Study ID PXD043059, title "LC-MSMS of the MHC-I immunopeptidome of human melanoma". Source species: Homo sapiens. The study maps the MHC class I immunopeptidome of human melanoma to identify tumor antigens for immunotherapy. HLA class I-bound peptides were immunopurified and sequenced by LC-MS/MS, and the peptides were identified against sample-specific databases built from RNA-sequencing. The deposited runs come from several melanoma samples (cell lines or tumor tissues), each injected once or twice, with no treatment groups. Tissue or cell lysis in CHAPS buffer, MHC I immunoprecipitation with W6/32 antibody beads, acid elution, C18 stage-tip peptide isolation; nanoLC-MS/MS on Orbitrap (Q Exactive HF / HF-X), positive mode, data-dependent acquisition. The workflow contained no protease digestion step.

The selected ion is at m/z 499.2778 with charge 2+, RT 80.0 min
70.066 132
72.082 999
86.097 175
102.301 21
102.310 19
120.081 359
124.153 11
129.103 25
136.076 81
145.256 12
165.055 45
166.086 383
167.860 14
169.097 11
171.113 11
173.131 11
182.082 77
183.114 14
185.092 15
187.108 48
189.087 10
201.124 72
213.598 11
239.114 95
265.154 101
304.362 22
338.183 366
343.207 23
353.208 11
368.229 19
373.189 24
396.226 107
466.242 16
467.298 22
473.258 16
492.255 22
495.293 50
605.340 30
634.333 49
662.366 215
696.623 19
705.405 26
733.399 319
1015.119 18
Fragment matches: [(166.086, "y1 +F"), (265.154, "y2 +V"), (239.114, "b2 +TH"), (338.183, "b3 +V"), (492.255, "b5 +PG"), (605.340, "b6 +I"), (662.366, "b7 +G"), (733.399, "b8 +A"), (705.405, "a8"), (171.113, "internal GI"), (396.226, "internal PGIGA"), (495.293, "internal PGIGAV"), (70.066, "Imm-P"), (72.082, "Imm-V"), (86.097, "Imm-L/I"), (120.081, "Imm-F")]
Assignment: THVPGIGAVF
Confidence: very strong
Alternatives: -
PTMs: none; Formula: C47H72N12O12; Error: +1.8 ppm; Explained intensity: 82%; Cleavages seen: 7 of 9; Protein's organism: Homo sapiens; Measured neutral mass: 996.541 Da; Order not shown by the fragments: T1-H2, P4-G5